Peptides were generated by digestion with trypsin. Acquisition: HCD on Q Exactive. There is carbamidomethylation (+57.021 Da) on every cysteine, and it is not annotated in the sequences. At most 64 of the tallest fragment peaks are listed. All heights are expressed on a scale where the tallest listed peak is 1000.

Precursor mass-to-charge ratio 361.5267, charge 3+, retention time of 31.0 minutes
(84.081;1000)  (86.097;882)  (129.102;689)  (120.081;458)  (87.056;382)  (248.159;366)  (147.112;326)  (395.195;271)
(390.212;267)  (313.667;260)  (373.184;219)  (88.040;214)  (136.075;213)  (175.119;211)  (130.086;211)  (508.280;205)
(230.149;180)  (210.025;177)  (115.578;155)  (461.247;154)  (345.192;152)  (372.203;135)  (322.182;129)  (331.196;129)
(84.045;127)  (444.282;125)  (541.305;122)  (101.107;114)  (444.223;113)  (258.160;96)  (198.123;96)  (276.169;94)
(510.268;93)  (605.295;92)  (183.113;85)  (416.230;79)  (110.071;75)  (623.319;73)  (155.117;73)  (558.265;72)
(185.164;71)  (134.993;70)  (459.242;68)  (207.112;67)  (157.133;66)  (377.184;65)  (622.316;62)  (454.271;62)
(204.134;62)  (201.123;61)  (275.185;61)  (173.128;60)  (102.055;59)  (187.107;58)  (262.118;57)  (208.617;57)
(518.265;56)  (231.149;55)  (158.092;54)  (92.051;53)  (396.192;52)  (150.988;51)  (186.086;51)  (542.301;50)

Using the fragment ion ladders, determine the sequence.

Neutral mass 1081.558 Da (precursor m/z 361.5267, 3+).

Take water plus a proton (19.018) as the start and read the y series from the C-terminus:
y1 147.112: +128.094 = K
y2 248.159: +101.047 = T
y3 395.195: +147.036 = M(+15.99)
y4 508.280: +113.085 = L/I
y5 622.316: +114.036 = N
Intact peptide (MH+) less the final y ion: 460.25 = unidentified residues

b series read N-terminus first; origin at a proton (1.007):
b2 276.169: +275.162 = possibly F + K (order not shown)
b3 390.212: +114.043 = N
b4 461.247: +71.035 = A

Partial sequence: [275.162]NANLM[Oxidation]TK. I and L are not distinguished.

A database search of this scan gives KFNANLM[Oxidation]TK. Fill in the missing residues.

KF weighs 275.163, for the gap of 275.162.
Peptide mass: 1081.559 Da (calculated).

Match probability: 0.99
Assignments: 84.081 immonium K-NH3, 86.097 immonium L/I, 87.056 immonium N, 101.107 a1, 115.578 y2-H2O²⁺, 120.081 immonium F, 129.102 y1-H2O, 130.086 y1-NH3, 147.112 y1, 158.092 internal NA-CO, 186.086 internal NA, 230.149 y2-H2O, 248.159 y2, 258.160 b2-H2O, 262.118 internal FN, 276.169 b2, 331.196 y3-CH4SO, 372.203 b3-H2O, 373.184 b3-NH3, 377.184 y3-H2O, 390.212 b3, 395.195 y3, 444.223 b4-NH3, 444.282 y4-CH4SO, 461.247 b4, 508.280 y4, 558.265 b5-NH3, 605.295 y5-NH3, 622.316 y5